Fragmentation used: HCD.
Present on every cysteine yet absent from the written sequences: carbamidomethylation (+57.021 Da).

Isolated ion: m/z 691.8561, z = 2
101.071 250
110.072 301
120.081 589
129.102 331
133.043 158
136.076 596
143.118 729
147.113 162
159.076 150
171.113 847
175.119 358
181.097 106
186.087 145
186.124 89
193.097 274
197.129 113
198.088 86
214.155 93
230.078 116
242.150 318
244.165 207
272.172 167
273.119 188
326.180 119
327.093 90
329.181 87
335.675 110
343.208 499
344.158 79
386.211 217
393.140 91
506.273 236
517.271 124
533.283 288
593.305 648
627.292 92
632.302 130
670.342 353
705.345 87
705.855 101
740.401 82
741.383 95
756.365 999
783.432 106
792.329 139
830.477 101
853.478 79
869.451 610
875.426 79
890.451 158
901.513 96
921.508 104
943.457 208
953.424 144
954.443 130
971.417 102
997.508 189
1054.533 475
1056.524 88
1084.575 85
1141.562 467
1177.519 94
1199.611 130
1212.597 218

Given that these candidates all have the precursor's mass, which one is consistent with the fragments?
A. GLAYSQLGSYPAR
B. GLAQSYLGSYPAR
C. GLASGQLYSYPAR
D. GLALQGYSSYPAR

C
The number of matched b and y ions is 8 for A, 8 for B, 13 for C and 8 for D.

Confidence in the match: 0.99
Annotated peaks:
- Q immonium, 101.071
- Y immonium, 136.076
- a2, 143.118
- int(AS), 159.076
- b2, 171.113
- y1, 175.119
- int(GQ), 186.087
- a3, 214.155
- b3, 242.150
- int(SGQ), 273.119
- y3-NH3, 326.180
- b4, 329.181
- y3, 343.208
- int(ASGQ), 344.158
- y4, 506.273
- y5, 593.305
- y6, 756.365
- y7, 869.451
- y8, 997.508
- y9, 1054.533
- y10, 1141.562
- y11, 1212.597